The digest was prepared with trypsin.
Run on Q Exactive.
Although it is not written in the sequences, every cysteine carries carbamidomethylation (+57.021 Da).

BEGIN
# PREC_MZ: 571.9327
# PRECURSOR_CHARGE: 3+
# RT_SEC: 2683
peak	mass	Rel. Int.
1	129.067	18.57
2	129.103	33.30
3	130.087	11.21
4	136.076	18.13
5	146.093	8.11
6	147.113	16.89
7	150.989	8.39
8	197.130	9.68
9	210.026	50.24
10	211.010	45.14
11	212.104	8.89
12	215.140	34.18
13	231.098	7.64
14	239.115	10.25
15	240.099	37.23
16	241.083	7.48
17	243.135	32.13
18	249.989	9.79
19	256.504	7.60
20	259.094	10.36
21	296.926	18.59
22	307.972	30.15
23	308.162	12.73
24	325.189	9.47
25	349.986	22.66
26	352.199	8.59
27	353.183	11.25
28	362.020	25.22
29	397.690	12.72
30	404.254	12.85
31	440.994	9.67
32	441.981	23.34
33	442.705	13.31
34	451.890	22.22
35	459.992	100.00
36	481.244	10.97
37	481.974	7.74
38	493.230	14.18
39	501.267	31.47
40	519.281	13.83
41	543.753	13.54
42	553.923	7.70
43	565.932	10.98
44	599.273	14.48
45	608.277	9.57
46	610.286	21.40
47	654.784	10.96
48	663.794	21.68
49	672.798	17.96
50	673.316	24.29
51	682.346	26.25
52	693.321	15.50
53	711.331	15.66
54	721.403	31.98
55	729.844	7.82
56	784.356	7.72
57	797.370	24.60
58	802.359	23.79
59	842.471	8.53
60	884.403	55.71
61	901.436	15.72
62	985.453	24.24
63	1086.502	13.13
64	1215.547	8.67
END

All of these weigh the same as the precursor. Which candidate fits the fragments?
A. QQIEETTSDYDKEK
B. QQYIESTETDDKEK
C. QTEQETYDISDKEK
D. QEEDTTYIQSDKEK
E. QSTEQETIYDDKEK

Answer A: QQIEETTSDYDKEK. b and y ions matched: 14 for A, 4 for B, 4 for C, 4 for D and 5 for E.

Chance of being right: 0.99
Peak annotations: [(129.103, "y1-18"), (130.087, "y1-17"), (136.076, "imm Y"), (147.113, "y1"), (215.140, "int. IE-28"), (231.098, "int. ET"), (239.115, "b2-18"), (240.099, "b2-17"), (241.083, "int. EE-18"), (243.135, "int. IE"), (259.094, "int. EE"), (352.199, "b3-18"), (353.183, "b3-17"), (404.254, "y3"), (442.705, "y7^2"), (481.244, "b4-18"), (493.230, "y8^2"), (501.267, "y4-18"), (519.281, "y4"), (543.753, "y9^2"), (565.932, "p-18^3"), (599.273, "y10-18^2"), (608.277, "y10^2"), (610.286, "b5-18"), (663.794, "y11-18^2"), (672.798, "y11^2"), (682.346, "y5"), (711.331, "b6-18"), (797.370, "y6"), (884.403, "y7"), (985.453, "y8"), (1086.502, "y9"), (1215.547, "y10")]